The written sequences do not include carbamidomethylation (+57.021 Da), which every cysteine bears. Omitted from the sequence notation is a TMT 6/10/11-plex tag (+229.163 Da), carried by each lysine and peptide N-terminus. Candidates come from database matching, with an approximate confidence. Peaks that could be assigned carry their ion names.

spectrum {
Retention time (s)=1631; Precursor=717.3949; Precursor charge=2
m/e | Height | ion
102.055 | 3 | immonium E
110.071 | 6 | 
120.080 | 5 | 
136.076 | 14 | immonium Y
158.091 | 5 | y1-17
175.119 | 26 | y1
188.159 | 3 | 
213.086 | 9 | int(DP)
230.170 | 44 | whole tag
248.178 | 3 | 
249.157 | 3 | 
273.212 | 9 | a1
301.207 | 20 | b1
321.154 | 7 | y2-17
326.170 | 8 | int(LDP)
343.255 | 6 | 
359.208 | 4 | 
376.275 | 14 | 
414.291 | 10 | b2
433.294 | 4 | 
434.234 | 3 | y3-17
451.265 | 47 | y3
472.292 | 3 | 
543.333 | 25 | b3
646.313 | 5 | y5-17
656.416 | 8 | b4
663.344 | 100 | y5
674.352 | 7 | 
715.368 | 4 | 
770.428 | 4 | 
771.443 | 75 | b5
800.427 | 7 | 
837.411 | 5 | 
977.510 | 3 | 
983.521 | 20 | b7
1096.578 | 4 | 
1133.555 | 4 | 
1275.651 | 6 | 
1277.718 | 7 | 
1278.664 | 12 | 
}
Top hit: ALELDPN[+0.9840]LYR
Estimated confidence: 0.99
Close rivals: none close
Modifications: deamidation on N7 | Molecular formula: C62[13C]4H105N14[15N]O20 | Mass error: -0.9 ppm | Order not fixed by the main ion series: P6-N7, L8-Y9

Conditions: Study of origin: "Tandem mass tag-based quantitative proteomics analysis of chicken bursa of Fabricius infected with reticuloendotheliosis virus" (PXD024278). The specimen is from Gallus gallus. Sample conditions: strain: specific-pathogen-free chicken; material: bursa of Fabricius; fraction: 5. The proteins were cleaved with trypsin. Data were collected with HCD fragmentation on Q Exactive Plus.